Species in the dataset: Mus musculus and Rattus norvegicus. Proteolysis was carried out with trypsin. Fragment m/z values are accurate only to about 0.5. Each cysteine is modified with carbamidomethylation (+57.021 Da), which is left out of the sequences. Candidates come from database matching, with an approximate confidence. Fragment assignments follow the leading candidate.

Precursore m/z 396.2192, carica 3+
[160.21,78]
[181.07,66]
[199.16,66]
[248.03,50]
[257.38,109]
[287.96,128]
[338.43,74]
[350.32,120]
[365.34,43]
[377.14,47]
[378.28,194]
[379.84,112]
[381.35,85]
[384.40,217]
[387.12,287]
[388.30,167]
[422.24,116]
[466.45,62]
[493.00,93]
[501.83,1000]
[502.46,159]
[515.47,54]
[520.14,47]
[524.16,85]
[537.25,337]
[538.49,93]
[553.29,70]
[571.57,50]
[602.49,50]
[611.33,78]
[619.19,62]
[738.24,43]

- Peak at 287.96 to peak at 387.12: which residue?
  With a residue mass of 99.07, valine (V) matches the gap of 99.16.

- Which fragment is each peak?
  y2 at 287.96; y3 at 387.12; y9^2 at 501.83; y10^2 at 537.25

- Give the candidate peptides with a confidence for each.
  LADQSGLDVIR
Estimated confidence: firm, 99%
Not ruled out: none close

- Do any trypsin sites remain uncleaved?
  Missed cleavages: none.

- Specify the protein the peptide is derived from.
  Large ribosomal subunit protein mL43 (Mrpl43, Q99N89, Mus musculus), residues 104 to 114; number of other genes with the same peptide: 1.

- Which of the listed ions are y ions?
  y2, y3, y9 and y10.